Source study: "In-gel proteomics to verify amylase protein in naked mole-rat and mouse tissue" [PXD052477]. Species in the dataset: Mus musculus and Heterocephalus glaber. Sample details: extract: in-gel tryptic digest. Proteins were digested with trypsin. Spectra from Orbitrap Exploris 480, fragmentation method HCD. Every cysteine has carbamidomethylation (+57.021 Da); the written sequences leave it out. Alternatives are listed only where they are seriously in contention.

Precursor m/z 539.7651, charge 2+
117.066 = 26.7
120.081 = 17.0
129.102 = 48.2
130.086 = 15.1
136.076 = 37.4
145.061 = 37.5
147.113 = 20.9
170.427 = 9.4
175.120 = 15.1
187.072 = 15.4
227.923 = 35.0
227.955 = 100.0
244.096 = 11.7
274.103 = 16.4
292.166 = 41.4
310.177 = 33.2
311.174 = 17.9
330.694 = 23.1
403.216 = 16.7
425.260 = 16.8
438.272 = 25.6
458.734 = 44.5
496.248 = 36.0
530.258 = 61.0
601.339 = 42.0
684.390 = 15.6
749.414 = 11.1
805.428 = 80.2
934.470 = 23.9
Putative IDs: {"SGEGFYKYK": 0.99}
PTMs: none
Calculated monoisotopic mass: 1077.5131 Da
Mass error: +2.3 ppm
Bond coverage: 7 of 8
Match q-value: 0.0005
Measured neutral mass: 1077.516 Da
Order taken from the database: G4-F5
Explained peaks:
| m/z | ion |
|---|---|
| 147.113 | y1 +K |
| 310.177 | y2 +Y |
| 438.272 | y3 +K |
| 601.339 | y4 +Y |
| 805.428 | y6 +GF |
| 403.216 | y6^2 |
| 934.470 | y7 +E |
| 496.248 | y8^2 +G |
| 145.061 | b2 +SG |
| 274.103 | b3 +E |
| 129.102 | y1-18 |
| 130.086 | y1-17 |
| 292.166 | y2-18 |
| 458.734 | y7-18^2 |
| 117.066 | a2 |
| 187.072 | GE internal |
| 244.096 | GEG internal |
| 120.081 | F immonium |
| 136.076 | Y immonium |